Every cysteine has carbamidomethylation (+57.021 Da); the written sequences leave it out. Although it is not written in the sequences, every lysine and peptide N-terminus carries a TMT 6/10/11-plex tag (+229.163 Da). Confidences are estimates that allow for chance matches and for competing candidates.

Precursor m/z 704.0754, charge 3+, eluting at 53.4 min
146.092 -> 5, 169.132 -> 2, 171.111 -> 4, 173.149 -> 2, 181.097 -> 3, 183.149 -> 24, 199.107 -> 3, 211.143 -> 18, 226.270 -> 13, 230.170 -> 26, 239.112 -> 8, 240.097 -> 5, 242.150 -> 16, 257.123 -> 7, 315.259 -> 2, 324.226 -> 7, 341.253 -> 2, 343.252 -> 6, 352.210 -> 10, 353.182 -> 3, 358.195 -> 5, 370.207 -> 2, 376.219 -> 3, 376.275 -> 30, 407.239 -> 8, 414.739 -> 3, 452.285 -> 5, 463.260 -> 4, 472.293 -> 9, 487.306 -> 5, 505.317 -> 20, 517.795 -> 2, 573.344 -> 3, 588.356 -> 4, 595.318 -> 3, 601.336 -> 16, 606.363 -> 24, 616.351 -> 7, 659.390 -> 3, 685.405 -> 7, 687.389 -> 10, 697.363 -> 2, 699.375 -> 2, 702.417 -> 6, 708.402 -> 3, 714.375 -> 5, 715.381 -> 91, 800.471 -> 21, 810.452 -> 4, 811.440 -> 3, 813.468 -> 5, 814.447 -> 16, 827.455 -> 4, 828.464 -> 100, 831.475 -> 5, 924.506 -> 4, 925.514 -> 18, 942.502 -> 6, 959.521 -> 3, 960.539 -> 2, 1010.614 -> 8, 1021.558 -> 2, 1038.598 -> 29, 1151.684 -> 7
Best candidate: LEENLPILQQPTEK (confidence 0.99)
Modified residues: only the fixed ones
Precursor mass error: -2.1 ppm
Intensity explained: 84%
Precursor neutral mass: 2109.204 Da
Fragment annotation: 376.28 = y1 +K; 505.32 = y2 +E; 606.36 = y3 +T; 352.21 = y4++ +P; 831.48 = y5 +Q; 959.52 = y6 +Q; 343.25 = b1 +L; 472.29 = b2 +E; 601.34 = b3 +E; 715.38 = b4 +N; 828.46 = b5 +L; 925.51 = b6 +P; 1038.60 = b7 +I; 1151.68 = b8 +L; 487.31 = y2-H2O; 588.36 = y3-H2O; 685.41 = y4-H2O; 813.47 = y5-H2O; 814.45 = y5-NH3; 407.24 = y5-H2O++; 942.50 = y6-NH3; 697.36 = b4-H2O; 810.45 = b5-H2O; 811.44 = b5-NH3; 1021.56 = b7-NH3; 315.26 = a1; 573.34 = a3; 800.47 = a5; 171.11 = internal PT-CO; 181.10 = internal PT-H2O; 183.15 = internal LP-CO; 199.11 = internal PT; 211.14 = internal LP; 242.15 = internal LQ; 257.12 = internal QQ; 324.23 = internal LPI; 370.21 = internal LQQ; 452.29 = internal PILQ; 230.17 = tag ion

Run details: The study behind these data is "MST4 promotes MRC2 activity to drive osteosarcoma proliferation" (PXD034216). organism=Homo sapiens. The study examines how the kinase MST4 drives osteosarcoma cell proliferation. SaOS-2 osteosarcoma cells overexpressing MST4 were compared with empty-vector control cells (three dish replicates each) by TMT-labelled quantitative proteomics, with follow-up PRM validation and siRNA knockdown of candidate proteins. Sample details: strain: SaOS-2; material: osteosarcoma cells; tmt mix: MST4 overexpression and empty vector control, three replicates each. The peptides result from digestion with trypsin. Mass spectrometer: Orbitrap Fusion. Fragmentation method: HCD.